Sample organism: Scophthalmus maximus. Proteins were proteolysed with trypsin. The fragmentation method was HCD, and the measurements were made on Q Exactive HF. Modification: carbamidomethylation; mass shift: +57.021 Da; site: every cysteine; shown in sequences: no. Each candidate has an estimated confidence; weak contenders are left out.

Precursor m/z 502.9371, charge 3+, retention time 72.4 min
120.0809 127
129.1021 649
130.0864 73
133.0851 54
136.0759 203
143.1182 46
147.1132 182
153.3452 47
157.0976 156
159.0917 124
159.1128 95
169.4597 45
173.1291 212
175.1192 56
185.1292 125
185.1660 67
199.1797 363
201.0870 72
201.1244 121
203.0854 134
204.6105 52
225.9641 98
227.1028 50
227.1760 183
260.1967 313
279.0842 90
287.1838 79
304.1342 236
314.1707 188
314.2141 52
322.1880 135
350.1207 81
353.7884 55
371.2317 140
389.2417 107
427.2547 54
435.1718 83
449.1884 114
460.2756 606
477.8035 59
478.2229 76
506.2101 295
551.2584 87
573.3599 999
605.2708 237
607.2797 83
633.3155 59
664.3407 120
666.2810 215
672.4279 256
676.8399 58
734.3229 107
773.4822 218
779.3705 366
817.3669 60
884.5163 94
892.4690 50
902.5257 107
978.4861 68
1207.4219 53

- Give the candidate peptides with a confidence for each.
  GVM[Oxidation]MAVETVIAELK, 90% / GVMM[Oxidation]AVETVIAELK, 10%

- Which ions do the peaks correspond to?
  129.1021 (a(2)), 130.0864 (y(1)-NH3), 147.1132 (y(1)), 157.0976 (b(2)), 173.1291 (internal-TV-CO), 185.1292 (internal-IA), 201.0870 (internal-AE), 201.1244 (internal-TV), 203.0854 (internal-MA), 260.1967 (y(2)), 279.0842 (internal-M[Oxidation]M), 287.1838 (y(5) 2+), 304.1342 (b(3)), 314.1707 (internal-IAE), 350.1207 (internal-M[Oxidation]MA), 371.2317 (y(3)-H2O), 389.2417 (y(3)), 427.2547 (internal-IAEL), 435.1718 (b(4)), 449.1884 (internal-VM[Oxidation]MA), 460.2756 (y(4)), 506.2101 (b(5)), 573.3599 (y(5)), 605.2708 (b(6)), 672.4279 (y(6)), 734.3229 (b(7)), 773.4822 (y(7)), 817.3669 (b(8)-H2O), 884.5163 (y(8)-H2O), 902.5257 (y(8))

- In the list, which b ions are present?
  b2, b3, b4, b5, b6 and b7.

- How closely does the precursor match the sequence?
  The m/z should be 502.9351 in theory, so the error is +4.1 ppm.

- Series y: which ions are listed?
  y1, y2, y3, y4, y5, y6, y7 and y8.